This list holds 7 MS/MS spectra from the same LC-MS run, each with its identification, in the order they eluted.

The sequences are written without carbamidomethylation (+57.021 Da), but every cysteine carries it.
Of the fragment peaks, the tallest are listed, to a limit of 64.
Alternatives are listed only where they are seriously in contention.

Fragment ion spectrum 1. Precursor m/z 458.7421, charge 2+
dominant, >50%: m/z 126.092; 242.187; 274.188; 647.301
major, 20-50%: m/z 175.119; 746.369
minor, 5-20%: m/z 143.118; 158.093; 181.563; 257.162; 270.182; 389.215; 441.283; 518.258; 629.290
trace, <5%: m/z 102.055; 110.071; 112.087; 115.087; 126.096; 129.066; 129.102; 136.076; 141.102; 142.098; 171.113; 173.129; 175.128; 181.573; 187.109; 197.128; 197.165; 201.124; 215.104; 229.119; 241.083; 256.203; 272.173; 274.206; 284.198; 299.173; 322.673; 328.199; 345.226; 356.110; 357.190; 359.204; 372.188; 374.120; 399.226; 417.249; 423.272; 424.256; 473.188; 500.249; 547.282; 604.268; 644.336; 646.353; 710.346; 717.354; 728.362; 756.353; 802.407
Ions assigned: 175.119 is y1 +R | 274.188 is y2 +V | 389.215 is y3 +D | 518.258 is y4 +E | 647.301 is y5 +E | 746.369 is y6 +V | 270.182 is b2 +K(ac)V | 399.226 is b3 +E | 158.093 is y1-NH3 | 257.162 is y2-NH3 | 372.188 is y3-NH3 | 500.249 is y4-H2O | 629.290 is y5-H2O | 728.362 is y6-H2O | 143.118 is a1 | 242.187 is a2 | 187.109 is internal-DV-CO | 201.124 is internal-VE-CO | 215.104 is internal-DV | 229.119 is internal-VE | 356.110 is internal-EED-H2O | 374.120 is internal-EED | 473.188 is internal-VEED | 102.055 is immonium E | 112.087 is immonium R-NH3 | 126.092 is immonium K(ac)-NH3
Top hit: K(ac)VEEDVR, probability 99%

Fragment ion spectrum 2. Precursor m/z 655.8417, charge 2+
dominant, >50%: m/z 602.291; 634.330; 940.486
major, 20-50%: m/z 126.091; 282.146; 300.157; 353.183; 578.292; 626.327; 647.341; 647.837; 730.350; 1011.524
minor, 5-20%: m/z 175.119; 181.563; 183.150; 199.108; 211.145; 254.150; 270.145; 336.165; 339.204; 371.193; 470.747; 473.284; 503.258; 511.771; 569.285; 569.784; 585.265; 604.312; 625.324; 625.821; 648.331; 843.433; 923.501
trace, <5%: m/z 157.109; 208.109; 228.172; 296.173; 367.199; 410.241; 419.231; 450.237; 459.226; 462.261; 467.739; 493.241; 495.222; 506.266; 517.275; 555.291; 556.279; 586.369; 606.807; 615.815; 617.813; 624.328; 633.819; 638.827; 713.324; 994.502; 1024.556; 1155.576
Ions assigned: 175.119 is y1 +R | 602.291 is y5 | 730.350 is y6 +Q | 843.433 is y7 +L | 940.486 is y8 +P | 470.747 is y8^2 | 1011.524 is y9 +A | 506.266 is y9^2 | 300.157 is b2 +EK(ac) | 371.193 is b3 +A | 157.109 is y1-H2O | 585.265 is y5-NH3 | 713.324 is y6-NH3 | 994.502 is y9-NH3 | 282.146 is b2-H2O | 353.183 is b3-H2O | 450.237 is b4-H2O | 183.150 is internal-PL-CO | 211.145 is internal-PL | 339.204 is internal-K(ac)AP | 410.241 is internal-APLQ | 126.091 is immonium K(ac)-NH3
Top hit: EK(ac)APLQPNSER, probability 99%

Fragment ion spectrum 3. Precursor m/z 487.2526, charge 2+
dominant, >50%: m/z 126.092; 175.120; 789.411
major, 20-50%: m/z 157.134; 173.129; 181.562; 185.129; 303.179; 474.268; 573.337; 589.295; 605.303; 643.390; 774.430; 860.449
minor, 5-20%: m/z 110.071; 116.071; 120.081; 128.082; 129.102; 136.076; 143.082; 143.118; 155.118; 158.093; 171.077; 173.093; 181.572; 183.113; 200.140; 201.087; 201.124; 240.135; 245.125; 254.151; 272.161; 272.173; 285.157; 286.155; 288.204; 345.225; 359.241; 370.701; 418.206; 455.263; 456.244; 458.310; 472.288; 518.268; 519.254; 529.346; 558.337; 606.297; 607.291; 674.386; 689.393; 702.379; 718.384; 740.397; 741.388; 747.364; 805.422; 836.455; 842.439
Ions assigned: 175.120 is y1 +R | 345.225 is y2 +K(ac) | 458.310 is y3 +I | 573.337 is y4 +D | 674.386 is y5 +T | 158.093 is y1-NH3 | 126.092 is immonium K(ac)-NH3 | 143.118 is immonium K(ac)
Top hit: (pyro)-QTSTDIK(ac)R, probability 90%

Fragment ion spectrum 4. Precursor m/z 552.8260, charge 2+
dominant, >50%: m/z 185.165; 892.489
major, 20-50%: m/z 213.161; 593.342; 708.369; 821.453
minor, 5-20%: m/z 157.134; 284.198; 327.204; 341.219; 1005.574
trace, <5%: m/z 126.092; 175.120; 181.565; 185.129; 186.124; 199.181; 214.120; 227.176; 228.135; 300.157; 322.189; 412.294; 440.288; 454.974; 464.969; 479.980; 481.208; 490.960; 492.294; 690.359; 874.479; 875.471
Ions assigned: 175.120 is y1 +R | 322.189 is y2 +F | 492.294 is y3 +K(ac) | 593.342 is y4 +T | 708.369 is y5 +D | 821.453 is y6 +L | 892.489 is y7 +A | 1005.574 is y8 +I | 213.161 is b2 +VI | 284.198 is b3 +A | 690.359 is y5-H2O | 874.479 is y7-H2O | 875.471 is y7-NH3 | 185.165 is a2 | 157.134 is internal-IA-CO | 185.129 is internal-IA | 300.157 is internal-ALD | 126.092 is immonium K(ac)-NH3
Top hit: VIALDTK(ac)FR, probability 99%

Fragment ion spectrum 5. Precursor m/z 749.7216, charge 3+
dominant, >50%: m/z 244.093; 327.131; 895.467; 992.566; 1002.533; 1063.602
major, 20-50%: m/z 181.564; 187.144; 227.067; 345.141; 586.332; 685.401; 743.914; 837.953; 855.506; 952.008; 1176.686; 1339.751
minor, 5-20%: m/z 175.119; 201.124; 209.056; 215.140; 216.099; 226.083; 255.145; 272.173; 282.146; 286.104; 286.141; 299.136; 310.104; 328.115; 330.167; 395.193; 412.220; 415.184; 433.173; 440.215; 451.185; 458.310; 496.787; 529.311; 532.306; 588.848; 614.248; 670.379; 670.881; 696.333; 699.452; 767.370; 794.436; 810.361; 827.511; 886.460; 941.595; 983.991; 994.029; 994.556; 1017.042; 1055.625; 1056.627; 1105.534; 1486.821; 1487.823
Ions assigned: 175.119 is y1 +R | 272.173 is y2 +P | 529.311 is y5 +GSL | 586.332 is y6 +G | 685.401 is y7 +V | 855.506 is y8 +K(ac) | 992.566 is y9 +H | 496.787 is y9^2 | 1063.602 is y10 +A | 532.306 is y10^2 | 1176.686 is y11 +L | 588.848 is y11^2 | 1339.751 is y12 +Y | 670.379 is y12^2 | 1486.821 is y13 +F | 743.914 is y13^2 | 794.436 is y14^2 +T | 837.953 is y15^2 +S | 895.467 is y16^2 +D | 952.008 is y17^2 +I | 1002.533 is y18^2 +T | 244.093 is b2 +DQ | 345.141 is b3 +T | 255.145 is y2-NH3 | 886.460 is y16-H2O^2 | 994.029 is y18-NH3^2 | 226.083 is b2-H2O | 227.067 is b2-NH3 | 327.131 is b3-H2O | 328.115 is b3-NH3 | 440.215 is b4-H2O | 216.099 is a2 | 187.144 is internal-TI-CO | 201.124 is internal-SL | 215.140 is internal-TI | 330.167 is internal-TID | 451.185 is internal-DSTF | 670.881 is y12^2 iso1 | 1487.823 is y13 iso1
Top hit: DQTIDSTFYLAHK(ac)VGGSLPR, probability 99%

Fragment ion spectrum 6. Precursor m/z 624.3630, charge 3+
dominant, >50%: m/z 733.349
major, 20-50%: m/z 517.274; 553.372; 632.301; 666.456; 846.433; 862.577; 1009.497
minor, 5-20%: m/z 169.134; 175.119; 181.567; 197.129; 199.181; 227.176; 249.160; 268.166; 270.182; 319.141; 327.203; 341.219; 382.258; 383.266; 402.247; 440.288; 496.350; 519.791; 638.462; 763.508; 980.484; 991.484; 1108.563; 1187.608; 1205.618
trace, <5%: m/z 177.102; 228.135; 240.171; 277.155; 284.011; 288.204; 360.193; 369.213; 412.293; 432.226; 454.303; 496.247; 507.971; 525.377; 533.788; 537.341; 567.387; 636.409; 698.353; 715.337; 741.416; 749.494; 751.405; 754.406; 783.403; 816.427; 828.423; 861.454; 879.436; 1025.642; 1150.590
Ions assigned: 175.119 is y1 +R | 288.204 is y2 +L | 402.247 is y3 +N | 517.274 is y4 +D | 632.301 is y5 +D | 733.349 is y6 +T | 846.433 is y7 +L | 1009.497 is y8 +Y | 1108.563 is y9 +V | 1205.618 is y10 +P | 227.176 is b2 +II | 496.350 is b4 +VK(ac) | 553.372 is b5 +G | 666.456 is b6 +L | 763.508 is b7 +P | 382.258 is b7^2 | 862.577 is b8 +V | 1025.642 is b9 +Y | 715.337 is y6-H2O | 828.423 is y7-H2O | 991.484 is y8-H2O | 496.247 is y8-H2O^2 | 1187.608 is y10-H2O | 199.181 is a2 | 525.377 is a5 | 638.462 is a6 | 169.134 is internal-PV-CO | 197.129 is internal-PV | 228.135 is internal-K(ac)G | 249.160 is internal-YL-CO | 268.166 is internal-GLP | 270.182 is internal-VK(ac) | 277.155 is internal-YL | 327.203 is internal-VK(ac)G | 341.219 is internal-K(ac)GL | 360.193 is internal-PVY | 383.266 is internal-IVK(ac) | 440.288 is internal-IVK(ac)G
Top hit: IIVK(ac)GLPVYLTDDNLR, probability 98%

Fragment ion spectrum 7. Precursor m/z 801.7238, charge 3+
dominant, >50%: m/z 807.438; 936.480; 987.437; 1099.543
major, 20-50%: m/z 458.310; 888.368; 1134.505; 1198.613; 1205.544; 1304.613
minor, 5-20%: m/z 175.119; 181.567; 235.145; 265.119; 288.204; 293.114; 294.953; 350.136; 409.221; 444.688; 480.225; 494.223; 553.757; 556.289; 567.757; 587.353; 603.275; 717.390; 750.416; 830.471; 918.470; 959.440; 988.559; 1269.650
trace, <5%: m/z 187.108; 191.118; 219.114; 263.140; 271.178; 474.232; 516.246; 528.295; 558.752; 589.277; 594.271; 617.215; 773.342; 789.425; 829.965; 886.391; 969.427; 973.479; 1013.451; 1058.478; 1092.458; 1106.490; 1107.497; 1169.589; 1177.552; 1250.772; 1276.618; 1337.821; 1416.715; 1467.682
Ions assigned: 175.119 is y1 +R | 288.204 is y2 +L | 458.310 is y4 +GL | 587.353 is y5 +E | 750.416 is y6 +Y | 807.438 is y7 +G | 936.480 is y8 +E | 1099.543 is y9 +Y | 1198.613 is y10 +V | 1269.650 is y11 +A | 1416.715 is y12 +F | 409.221 is b4 | 556.289 is b5 +F | 773.342 is b7 +GC | 888.368 is b8 +D | 444.688 is b8^2 | 987.437 is b9 +V | 494.223 is b9^2 | 1134.505 is b10 +F | 567.757 is b10^2 | 1205.544 is b11 +A | 603.275 is b11^2 | 1304.613 is b12 +V | 1467.682 is b13 +Y | 1058.478 is b19^2 | 271.178 is y2-NH3 | 789.425 is y7-H2O | 918.470 is y8-H2O | 969.427 is b9-H2O | 558.752 is b10-H2O^2 | 594.271 is b11-H2O^2 | 528.295 is a5 | 959.440 is a9 | 1177.552 is a11 | 1276.618 is a12 | 191.118 is internal-FA-CO | 219.114 is internal-FA | 235.145 is internal-VY-CO | 263.140 is internal-VY | 265.119 is internal-YE-CO | 293.114 is internal-YE | 350.136 is internal-YEG
Top hit: TGIHFGCDVFAVYEGYEGLLR, probability 99%

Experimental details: The sample comes from Saccharomyces cerevisiae. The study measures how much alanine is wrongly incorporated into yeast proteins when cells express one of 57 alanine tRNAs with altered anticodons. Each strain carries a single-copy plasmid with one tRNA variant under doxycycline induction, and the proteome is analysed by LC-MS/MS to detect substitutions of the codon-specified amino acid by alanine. Enzymatic digestion was performed using trypsin. Fragment spectra were generated by HCD and measured on Orbitrap Eclipse.